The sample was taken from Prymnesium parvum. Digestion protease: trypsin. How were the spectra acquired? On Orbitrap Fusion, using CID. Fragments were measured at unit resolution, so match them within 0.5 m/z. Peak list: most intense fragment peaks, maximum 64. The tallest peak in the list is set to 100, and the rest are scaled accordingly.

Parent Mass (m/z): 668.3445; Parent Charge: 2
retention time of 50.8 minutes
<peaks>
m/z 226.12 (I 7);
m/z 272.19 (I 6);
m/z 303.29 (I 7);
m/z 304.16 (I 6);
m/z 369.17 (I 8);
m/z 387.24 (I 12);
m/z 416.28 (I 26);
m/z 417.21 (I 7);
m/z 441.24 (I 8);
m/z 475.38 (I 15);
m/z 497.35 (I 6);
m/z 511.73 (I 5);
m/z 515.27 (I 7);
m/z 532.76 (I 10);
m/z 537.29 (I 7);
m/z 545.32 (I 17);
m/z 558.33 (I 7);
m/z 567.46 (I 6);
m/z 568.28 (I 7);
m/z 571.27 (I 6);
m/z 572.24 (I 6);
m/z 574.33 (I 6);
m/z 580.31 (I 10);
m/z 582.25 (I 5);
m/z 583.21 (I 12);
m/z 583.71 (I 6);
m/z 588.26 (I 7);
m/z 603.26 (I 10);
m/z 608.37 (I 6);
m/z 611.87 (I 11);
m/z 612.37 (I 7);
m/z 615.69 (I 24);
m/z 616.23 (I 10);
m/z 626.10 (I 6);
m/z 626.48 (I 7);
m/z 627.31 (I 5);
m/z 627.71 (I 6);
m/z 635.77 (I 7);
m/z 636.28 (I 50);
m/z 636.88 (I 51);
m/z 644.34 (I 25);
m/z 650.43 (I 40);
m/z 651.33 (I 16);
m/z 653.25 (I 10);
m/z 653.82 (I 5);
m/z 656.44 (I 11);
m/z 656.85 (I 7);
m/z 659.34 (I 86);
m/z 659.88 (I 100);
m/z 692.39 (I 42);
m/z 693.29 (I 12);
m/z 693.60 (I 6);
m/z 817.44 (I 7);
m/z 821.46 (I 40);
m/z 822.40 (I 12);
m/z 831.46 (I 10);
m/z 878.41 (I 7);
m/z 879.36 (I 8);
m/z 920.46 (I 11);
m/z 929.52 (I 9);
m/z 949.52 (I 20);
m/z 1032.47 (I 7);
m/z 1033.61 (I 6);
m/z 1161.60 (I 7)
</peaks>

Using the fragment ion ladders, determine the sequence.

Precursor neutral mass is 1334.674 Da (m/z 668.3445, charge state 2+).

Starting from water plus a proton (19.018), the y series reads from the C-terminus:
y2 303.29: +284.27 = possibly F + H, or H + M(+15.99), or K/Q + R (order not shown)
y3 416.28: +112.99 = L/I
y4 545.32: +129.04 = E
y5 692.39: +147.07 = F
y6 821.46: +129.07 = E
y7 949.52: +128.06 = K/Q
Remainder from the last y ion to MH+: 386.16 = an unassigned stretch

With a proton (1.007) as the starting point, the b ladder from the N-terminus reads:
b? 272.19: +271.18 = possibly D + R (order not shown)
b? 387.24: +115.05 = D
b? 515.27: +128.03 = K/Q
b? 644.34: +129.07 = E
b? 920.46: +276.12 = possibly E + F, or E + M(+15.99), or L/I + Y (order not shown)
b? 1161.60: +241.14 = possibly K/Q + L/I (order not shown)
From the last b ion up to MH+ less water: 156.07 = R

Between the cleavages of b 1161.60 and y 303.29, by the precursor mass: 128.20 = K/Q

These steps get as far as {271.18}D(K/Q)EFEL(K/Q)R, leaving the gaps open. Leu and Ile weigh the same, so both are written L.

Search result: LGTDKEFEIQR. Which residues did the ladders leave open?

- LGT: calculated 271.153, observed 271.18
Calculated mass 1334.683 Da; observed 1334.674 Da.

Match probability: 0.99
Assignments: 272.19 -> b3; 303.29 -> y2; 369.17 -> b4-18; 387.24 -> b4; 416.28 -> y3; 417.21 -> y3 isotope; 475.38 -> y7^2+; 497.35 -> b5-18; 515.27 -> b5; 532.76 -> y8^2+; 545.32 -> y4; 583.21 -> y9^2+; 611.87 -> y10^2+; 626.48 -> b6-18; 644.34 -> b6; 659.34 -> p-18^2+; 692.39 -> y5; 693.29 -> y5 isotope; 821.46 -> y6; 822.40 -> y6 isotope; 920.46 -> b8; 949.52 -> y7; 1161.60 -> b10